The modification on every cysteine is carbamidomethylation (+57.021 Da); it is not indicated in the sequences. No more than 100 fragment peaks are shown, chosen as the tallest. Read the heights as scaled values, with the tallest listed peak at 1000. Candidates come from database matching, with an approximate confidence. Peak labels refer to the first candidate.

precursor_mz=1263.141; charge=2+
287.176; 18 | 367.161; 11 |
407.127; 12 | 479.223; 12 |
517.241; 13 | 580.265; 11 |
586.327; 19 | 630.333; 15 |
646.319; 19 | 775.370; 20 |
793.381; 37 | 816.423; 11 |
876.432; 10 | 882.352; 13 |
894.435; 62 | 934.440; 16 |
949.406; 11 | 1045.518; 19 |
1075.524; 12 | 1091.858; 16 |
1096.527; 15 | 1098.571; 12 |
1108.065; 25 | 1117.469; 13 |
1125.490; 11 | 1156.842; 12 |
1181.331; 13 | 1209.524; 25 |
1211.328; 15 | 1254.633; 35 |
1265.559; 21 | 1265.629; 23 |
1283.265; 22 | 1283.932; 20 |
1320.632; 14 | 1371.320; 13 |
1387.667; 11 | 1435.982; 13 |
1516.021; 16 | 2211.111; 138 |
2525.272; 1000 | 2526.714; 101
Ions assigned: 586.327 = y6; 630.333 = b7; 775.370 = b8-H2O; 793.381 = b8; 816.423 = y16++; 876.432 = b9-H2O; 894.435 = b9; 1254.633 = p-NH3++; 2211.111 = y21; 2525.272 = p
Assignment: GTGVPAFYTPTGYGTLVQEGGSPIR
Reliability: 60%
Observed mass: 2524.267 Da

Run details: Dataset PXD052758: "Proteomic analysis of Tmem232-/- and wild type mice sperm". This one is from Mus musculus. Recorded for this sample: material: sperm from caudal epididymis; time: 8 weeks old; multiplexed genotypes: Tmem232 knockout and wild type. Digestion protease: trypsin. The instrument used was timsTOF Pro. Note that fragments of known charge are reported as if singly charged.